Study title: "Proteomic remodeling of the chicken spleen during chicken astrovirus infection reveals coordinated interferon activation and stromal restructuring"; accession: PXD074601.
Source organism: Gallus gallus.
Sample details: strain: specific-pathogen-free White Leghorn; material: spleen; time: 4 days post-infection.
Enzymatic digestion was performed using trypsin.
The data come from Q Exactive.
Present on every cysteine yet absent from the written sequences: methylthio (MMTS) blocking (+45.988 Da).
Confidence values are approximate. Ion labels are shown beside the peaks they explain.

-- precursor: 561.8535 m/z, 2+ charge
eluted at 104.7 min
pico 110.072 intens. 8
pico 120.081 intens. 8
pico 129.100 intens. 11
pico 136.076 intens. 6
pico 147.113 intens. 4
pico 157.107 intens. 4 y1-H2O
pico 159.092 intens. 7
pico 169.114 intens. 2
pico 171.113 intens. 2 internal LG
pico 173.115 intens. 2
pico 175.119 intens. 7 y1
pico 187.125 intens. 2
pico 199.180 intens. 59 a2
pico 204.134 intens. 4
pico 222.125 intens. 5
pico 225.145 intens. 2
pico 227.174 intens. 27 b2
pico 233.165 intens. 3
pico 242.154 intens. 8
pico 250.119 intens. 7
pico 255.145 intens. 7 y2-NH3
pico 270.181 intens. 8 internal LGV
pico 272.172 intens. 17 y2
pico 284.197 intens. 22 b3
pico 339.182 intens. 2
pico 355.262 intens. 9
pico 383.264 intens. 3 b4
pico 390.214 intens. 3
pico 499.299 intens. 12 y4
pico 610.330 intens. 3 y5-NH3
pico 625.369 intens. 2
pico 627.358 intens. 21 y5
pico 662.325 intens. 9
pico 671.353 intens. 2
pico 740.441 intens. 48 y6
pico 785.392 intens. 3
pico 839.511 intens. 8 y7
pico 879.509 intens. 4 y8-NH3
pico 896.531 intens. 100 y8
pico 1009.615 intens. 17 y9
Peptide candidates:
* ILGVLQNIPR (prob. 99%)
Modified residues: none
Molecular formula: C51H91N15O13
Theoretical neutral mass: 1121.6921 Da
Share of listed intensity explained: 77%
From protein: NADH dehydrogenase [ubiquinone] 1 alpha subcomplex subunit 5 (NDUFA5, A0A8V0XCD2)
Protein positions: 61-70
Neutral mass: 1121.692 Da